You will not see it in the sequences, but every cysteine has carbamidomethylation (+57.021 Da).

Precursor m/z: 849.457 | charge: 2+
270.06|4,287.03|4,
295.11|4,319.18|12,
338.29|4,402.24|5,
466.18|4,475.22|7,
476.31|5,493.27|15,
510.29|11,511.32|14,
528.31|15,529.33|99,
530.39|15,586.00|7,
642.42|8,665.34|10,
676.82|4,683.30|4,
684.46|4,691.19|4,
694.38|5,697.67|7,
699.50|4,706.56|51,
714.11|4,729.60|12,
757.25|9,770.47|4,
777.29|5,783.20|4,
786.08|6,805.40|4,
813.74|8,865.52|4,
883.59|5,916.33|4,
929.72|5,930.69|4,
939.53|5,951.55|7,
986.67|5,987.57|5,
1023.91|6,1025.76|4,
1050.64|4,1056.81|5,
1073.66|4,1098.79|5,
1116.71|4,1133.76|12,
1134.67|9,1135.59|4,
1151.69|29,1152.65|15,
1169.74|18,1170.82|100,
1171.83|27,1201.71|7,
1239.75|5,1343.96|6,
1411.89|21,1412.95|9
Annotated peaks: 319.18 y3 | 529.33 y5 | 642.42 y6 | 729.60 y7 | 929.72 y9 | 986.67 y10 | 1073.66 y11 | 1170.82 y12 | 586.00 y12(2+) | 1411.89 y15 | 706.56 y15(2+) | 757.25 y16(2+) | 287.03 b3 | 528.31 b6 | 1169.74 b13 | 1239.75 y13-H2O | 270.06 b3-NH3 | 510.29 b6-H2O | 511.32 b6-NH3 | 694.38 b8-H2O | 951.55 b11-H2O | 1151.69 b13-H2O | 684.46 a8 | 530.39 y5 isotope | 1171.83 y12 isotope | 1412.95 y15 isotope
What it could be:
* QGTPGSPSGSLSIPITAK (firm)
Modified residues: none; Chemical formula: C73H124N20O26; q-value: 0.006; Specificity: one end was not made by the enzyme; Stretches of unproven order: Q1-G2, P4-S6, S10-L11, P14-I15, T16-K18

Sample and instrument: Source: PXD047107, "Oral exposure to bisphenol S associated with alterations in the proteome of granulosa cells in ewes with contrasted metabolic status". Origin (species): Ovis aries. Sample conditions: strain: Ile-de-France; material: granulosa cells from preovulatory follicles; fraction: gel band 4. Proteins were subjected to digestion with trypsin. Mass spectrometer used: LTQ Orbitrap Velos. Expect fragment mass errors of up to 0.5 m/z.